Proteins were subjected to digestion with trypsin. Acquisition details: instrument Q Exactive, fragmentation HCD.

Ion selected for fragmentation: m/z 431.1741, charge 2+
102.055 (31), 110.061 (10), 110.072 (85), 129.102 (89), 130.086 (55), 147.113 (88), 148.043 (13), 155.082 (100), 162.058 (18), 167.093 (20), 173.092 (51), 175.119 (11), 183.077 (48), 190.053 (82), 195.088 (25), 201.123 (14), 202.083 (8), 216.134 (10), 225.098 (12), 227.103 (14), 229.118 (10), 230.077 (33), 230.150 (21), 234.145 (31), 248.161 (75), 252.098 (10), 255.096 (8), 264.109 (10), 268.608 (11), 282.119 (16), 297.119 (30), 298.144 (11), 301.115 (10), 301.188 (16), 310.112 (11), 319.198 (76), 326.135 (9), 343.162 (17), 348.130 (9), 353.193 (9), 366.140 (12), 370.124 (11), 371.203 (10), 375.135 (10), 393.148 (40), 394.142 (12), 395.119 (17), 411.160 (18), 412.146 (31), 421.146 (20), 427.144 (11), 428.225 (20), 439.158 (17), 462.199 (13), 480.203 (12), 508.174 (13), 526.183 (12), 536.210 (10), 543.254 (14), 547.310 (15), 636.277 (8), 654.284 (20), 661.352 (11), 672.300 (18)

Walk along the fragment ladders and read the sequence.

For precursor m/z 431.1741 and charge 2+: neutral mass 860.334 Da.

Starting from water plus a proton (19.018), the y series reads from the C-terminus:
y1 147.113: +128.095 = K
y2 234.145: +87.032 = S
y3 371.203: +137.058 = H
y4 428.225: +57.022 = G
y5 543.254: +115.029 = D
y6 672.300: +129.046 = E
Remainder from the last y ion to MH+: 189.04 = M(+15.99) with the terminal +42.01

For the matched peptide, (+42.01)-M(+15.99)EDGHSK, the calculated mass is 860.333 Da.

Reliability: almost certain
Assignments: 129.102: y1-H2O, 147.113: y1, 110.072: imm H, 190.053: b1, 130.086: y1-NH3, 102.055: imm E, 234.145: y2, 654.284: y6-H2O, 428.225: y4, 672.300: y6, 162.058: a1, 439.158: internal-EDGH, 282.119: internal-GHS, 543.254: y5, 310.112: internal-DGH, 427.144: b4-CH4SO, 370.124: b3-CH4SO, 264.109: internal-GHS-H2O, 216.134: y2-H2O, 371.203: y3, 353.193: y3-H2O, 255.096: b2-CH4SO